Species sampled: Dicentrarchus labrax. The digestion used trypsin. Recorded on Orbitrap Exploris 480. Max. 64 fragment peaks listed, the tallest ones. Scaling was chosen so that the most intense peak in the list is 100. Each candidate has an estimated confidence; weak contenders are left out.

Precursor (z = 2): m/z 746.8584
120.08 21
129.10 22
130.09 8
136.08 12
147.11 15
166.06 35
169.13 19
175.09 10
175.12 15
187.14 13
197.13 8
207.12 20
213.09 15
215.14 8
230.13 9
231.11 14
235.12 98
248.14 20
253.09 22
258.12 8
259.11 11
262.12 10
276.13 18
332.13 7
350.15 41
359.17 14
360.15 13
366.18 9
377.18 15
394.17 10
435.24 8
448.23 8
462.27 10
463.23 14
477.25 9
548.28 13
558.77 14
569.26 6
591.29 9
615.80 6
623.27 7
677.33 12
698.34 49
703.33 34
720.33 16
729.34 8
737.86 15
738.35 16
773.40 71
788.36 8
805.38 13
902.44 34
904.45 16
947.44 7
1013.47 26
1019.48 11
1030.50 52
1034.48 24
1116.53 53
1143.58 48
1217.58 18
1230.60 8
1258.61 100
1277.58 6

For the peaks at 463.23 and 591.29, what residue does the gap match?
Difference 128.06, in line with glutamine (Q) (residue mass 128.06).

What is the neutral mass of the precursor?
It is 1491.702 Da, since (m/z − 1.00728) × 2 gives that value.

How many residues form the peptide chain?
It has 12 residues.

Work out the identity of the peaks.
{"y1": 175.12, "y3": 448.23, "y6": 773.40, "y7": 902.44, "y8": 1030.50, "y9": 1143.58, "y10": 1258.61, "y11^2": 698.34, "b2": 235.12, "b3": 350.15, "b4": 463.23, "b5": 591.29, "b6": 720.33, "y8-NH3": 1013.47, "b3-H2O": 332.13, "a2": 207.12, "a4": 435.24, "prec-H2O^2": 737.86, "prec-NH3^2": 738.35, "internal PV-CO": 169.13, "internal PV": 197.13, "internal HD": 253.09, "internal HDI": 366.18}

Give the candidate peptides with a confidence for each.
* PHDIQEPVEC(+57.02)LR: probable

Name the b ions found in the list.
b2, b3, b4, b5 and b6.

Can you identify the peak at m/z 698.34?
It is y11^2 at m/z 698.34: the last 11 residues (HDIQEPVECLR), charge 2+.

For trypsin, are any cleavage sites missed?
Count: 0.